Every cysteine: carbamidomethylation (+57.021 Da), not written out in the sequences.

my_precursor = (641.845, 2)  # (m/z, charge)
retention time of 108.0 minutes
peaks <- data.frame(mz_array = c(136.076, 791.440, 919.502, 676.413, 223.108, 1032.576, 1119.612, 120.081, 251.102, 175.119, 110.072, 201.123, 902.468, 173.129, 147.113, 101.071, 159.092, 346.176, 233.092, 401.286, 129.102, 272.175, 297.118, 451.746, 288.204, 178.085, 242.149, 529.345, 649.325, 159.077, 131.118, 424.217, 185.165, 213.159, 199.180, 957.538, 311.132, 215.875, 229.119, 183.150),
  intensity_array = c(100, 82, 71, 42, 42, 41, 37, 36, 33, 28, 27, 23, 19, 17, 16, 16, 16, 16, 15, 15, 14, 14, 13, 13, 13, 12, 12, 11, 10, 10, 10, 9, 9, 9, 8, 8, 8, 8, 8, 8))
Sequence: YSLQDFQILR
Assignment confidence: very high, 99%
Mods: none
Theoretical neutral mass: 1281.6717 Da
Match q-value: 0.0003
Observed mass: 1281.675 Da
Peak assignments: 175.12 y1 +R, 288.20 y2 +L, 401.29 y3 +I, 529.35 y4 +Q, 676.41 y5 +F, 791.44 y6 +D, 919.50 y7 +Q, 1032.58 y8 +L, 1119.61 y9 +S, 251.10 b2 +YS, 902.47 y7-NH3, 233.09 b2-H2O, 346.18 b3-H2O, 223.11 a2, 173.13 internal-SL-CO, 201.12 internal-SL, 242.15 internal-LQ, 101.07 Imm-Q, 120.08 Imm-F, 136.08 Imm-Y

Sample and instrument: The sample was digested using trypsin. For these spectra the fragmentation method was HCD.